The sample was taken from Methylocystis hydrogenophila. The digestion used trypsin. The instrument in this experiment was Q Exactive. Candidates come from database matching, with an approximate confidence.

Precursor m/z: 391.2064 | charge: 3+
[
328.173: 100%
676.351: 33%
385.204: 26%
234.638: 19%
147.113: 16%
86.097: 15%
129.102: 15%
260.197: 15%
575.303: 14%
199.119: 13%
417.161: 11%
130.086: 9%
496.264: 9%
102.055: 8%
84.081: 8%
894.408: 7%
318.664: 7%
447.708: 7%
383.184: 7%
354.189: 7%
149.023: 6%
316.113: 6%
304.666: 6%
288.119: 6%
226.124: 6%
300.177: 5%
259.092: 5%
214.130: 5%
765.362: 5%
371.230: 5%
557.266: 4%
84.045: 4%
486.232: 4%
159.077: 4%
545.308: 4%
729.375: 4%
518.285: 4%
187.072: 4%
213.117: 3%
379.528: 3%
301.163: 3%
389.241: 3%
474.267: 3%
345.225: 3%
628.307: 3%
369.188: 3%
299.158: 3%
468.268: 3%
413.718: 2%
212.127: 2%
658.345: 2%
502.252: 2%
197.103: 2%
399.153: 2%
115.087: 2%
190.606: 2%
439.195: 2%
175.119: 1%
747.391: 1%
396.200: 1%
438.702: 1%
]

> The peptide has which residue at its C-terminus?
K = lysine.

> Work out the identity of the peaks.
m/z 147.113: y1
m/z 260.197: y2
m/z 389.241: y3
m/z 518.285: y4
m/z 575.303: y5
m/z 676.351: y6
m/z 747.391: y7
m/z 214.130: b2
m/z 328.173: b3
m/z 213.117: b4^2
m/z 496.264: b5
m/z 299.158: b6^2
m/z 129.102: y1-18
m/z 130.086: y1-17
m/z 371.230: y3-18
m/z 658.345: y6-18
m/z 729.375: y7-18
m/z 413.718: y8-18^2
m/z 197.103: b2-17
m/z 318.664: b7-18^2
m/z 765.362: b8-18
m/z 383.184: b8-18^2
m/z 894.408: b9-18
m/z 447.708: b9-18^2
m/z 300.177: a3
m/z 468.268: a5
m/z 385.204: parent-18^3
m/z 159.077: TG internal
m/z 187.072: GE internal
m/z 259.092: EE internal
m/z 288.119: TGE internal
m/z 316.113: GEE internal
m/z 417.161: TGEE internal
m/z 84.045: imm(E-18)
m/z 84.081: imm(K-17)
m/z 86.097: imm(L/I)
m/z 102.055: imm(E)

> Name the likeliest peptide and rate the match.
GRNPATGEEIK, probability 99%

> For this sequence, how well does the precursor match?
Calc. m/z 391.2070, error -1.6 ppm.

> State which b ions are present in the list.
b2, b3, b4, b5 and b6.

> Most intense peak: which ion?
The m/z 328.173 peak is b3, meaning the first 3 residues (GRN), charge 1+.

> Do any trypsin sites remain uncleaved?
1 skipped, after R2.